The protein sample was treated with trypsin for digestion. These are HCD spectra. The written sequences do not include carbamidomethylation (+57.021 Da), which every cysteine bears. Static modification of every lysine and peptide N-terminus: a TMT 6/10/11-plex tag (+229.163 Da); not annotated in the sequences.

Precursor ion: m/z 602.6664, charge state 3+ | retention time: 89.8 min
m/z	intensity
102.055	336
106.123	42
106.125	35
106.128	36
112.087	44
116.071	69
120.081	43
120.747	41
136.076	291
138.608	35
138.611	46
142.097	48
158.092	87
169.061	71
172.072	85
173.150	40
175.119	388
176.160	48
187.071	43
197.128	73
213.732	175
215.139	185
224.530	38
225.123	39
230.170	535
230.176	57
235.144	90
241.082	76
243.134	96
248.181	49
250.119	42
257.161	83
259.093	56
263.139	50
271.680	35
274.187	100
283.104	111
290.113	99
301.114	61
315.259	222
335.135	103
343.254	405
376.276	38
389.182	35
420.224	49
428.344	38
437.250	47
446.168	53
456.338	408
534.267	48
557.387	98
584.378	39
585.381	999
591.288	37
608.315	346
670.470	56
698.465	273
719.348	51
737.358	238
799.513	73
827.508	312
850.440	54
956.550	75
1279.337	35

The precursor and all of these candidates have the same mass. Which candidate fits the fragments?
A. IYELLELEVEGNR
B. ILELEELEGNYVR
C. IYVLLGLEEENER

Best fit: B

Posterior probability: 99%
Fragment matches: b3 at 585.381, tag ion at 230.170, b2 at 456.338, b1 at 343.254, y1 at 175.119, y5 at 608.315, immonium E at 102.055, b5 at 827.508, immonium Y at 136.076, b4 at 698.465, y6 at 737.358, a1 at 315.259, internal LE-CO at 215.139, internal EGN-H2O at 283.104, internal GNY at 335.135, y2 at 274.187, a3 at 557.387, internal LE at 243.134, internal YV-CO at 235.144, y1-NH3 at 158.092, internal GN at 172.072, y2-NH3 at 257.161, internal EE-H2O at 241.082, b6 at 956.550, a5 at 799.513, internal EG-H2O at 169.061, internal EGN at 301.114, internal EE at 259.093, a4 at 670.470, y7 at 850.440, y6-H2O at 719.348, internal YV at 263.139, y3-NH3 at 420.224, y4-NH3 at 534.267, y3 at 437.250, immonium R-NH3 at 112.087, internal EG at 187.071, internal LE-H2O at 225.123, a2 at 428.344, y5-NH3 at 591.288